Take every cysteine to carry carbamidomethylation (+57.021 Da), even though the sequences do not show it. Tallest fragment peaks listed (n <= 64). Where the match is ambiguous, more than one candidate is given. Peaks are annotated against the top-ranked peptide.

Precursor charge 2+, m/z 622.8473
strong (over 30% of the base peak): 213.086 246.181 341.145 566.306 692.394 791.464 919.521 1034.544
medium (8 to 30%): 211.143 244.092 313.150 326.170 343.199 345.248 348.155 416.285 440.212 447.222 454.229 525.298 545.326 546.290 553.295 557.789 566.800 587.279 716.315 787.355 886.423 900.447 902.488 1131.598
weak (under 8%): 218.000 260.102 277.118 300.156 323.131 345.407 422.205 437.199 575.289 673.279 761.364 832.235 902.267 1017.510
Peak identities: 211.143 -> b(2) | 213.086 -> internal PD | 244.092 -> internal DQ | 246.181 -> y(2) | 277.118 -> internal FE | 300.156 -> internal EAV | 326.170 -> b(3) | 341.145 -> internal PDQ | 345.248 -> y(3) | 348.155 -> internal FEA | 416.285 -> y(4) | 437.199 -> b(4)-NH3 | 440.212 -> internal PDQV | 447.222 -> internal VFEA | 454.229 -> b(4) | 525.298 -> a(5) | 545.326 -> y(5) | 553.295 -> b(5) | 557.789 -> y(10)-NH3++ | 566.306 -> y(10)++ | 587.279 -> internal PDQVF | 692.394 -> y(6) | 791.464 -> y(7) | 900.447 -> b(8) | 902.488 -> y(8)-NH3 | 919.521 -> y(8) | 1017.510 -> y(9)-NH3 | 1034.544 -> y(9) | 1131.598 -> y(10)
Match: LPDQVFEAVVK [secure, 99%]
Elemental formula: C58H93N13O17
Theoretical neutral mass: 1243.6812 Da
Intensity explained: 85%
Backbone bonds with an ion: 9 of 10
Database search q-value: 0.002
Source protein: Cytochrome f (petA, P26293)
Position in protein: 81-91
Precursor neutral mass: 1243.680 Da
Order taken from the database: V10-K11

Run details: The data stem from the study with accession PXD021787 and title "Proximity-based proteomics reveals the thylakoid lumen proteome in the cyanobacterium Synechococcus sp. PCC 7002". Species in the dataset: Synechococcus sp. and Picosynechococcus sp. PCC 7002. Sample details: strain: PCC 7002; material: cells; medium: A+ medium, 37 °C, continuous light; treatment: biotin-phenol 2.5 mM 30 min then H2O2 10 mM 1 min (APEX2 labelling); extract: streptavidin enrichment of biotinylated proteins, on-bead trypsin digest. Digestion: trypsin. MS used: Q Exactive HF-X. The peak lists were processed by MaxQuant, which moves fragments of known charge to their 1+ m/z.